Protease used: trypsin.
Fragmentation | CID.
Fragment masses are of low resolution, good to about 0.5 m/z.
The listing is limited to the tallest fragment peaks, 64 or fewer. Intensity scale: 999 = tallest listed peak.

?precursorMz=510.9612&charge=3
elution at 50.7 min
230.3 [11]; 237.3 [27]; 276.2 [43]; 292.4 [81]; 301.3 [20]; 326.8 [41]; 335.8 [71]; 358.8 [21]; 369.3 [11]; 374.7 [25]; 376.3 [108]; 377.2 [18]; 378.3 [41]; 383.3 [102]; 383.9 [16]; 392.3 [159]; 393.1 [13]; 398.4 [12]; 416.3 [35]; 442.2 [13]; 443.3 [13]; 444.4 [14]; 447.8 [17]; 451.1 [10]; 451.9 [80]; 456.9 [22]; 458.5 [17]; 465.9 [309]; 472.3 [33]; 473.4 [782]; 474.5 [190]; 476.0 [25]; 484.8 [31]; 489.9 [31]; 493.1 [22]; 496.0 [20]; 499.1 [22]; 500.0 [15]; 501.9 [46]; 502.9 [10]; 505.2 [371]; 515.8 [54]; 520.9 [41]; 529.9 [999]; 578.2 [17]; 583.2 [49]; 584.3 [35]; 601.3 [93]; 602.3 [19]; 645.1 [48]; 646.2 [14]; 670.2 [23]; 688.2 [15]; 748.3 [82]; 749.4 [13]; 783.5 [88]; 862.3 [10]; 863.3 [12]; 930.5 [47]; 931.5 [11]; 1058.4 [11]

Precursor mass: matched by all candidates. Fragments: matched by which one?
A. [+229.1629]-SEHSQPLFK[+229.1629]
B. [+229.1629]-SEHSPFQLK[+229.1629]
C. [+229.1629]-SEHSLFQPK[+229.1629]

The answer is C. In terms of matched b and y ions, the counts are 9 for A, 8 for B and 18 for C.

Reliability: secure
Peak identities: 376.3: y1+ +K[+229.1629], 473.4: y2+ +P, 237.3: y2++, 601.3: y3+ +Q, 748.3: y4+ +F, 374.7: y4++, 583.2: b3+ +[+229.1629]-SEH, 292.4: b3++, 670.2: b4+ +S, 335.8: b4++, 783.5: b5+ +L, 392.3: b5++, 930.5: b6+ +F, 465.9: b6++, 529.9: b7++ +Q, 326.8: b4-H2O++, 383.3: b5-H2O++, 456.9: b6-H2O++, 520.9: b7-H2O++, 505.2: parent-H2O+++, 377.2: y1+ 13C, 474.5: y2+ 13C, 602.3: y3+ 13C, 749.4: y4+ 13C, 931.5: b6+ 13C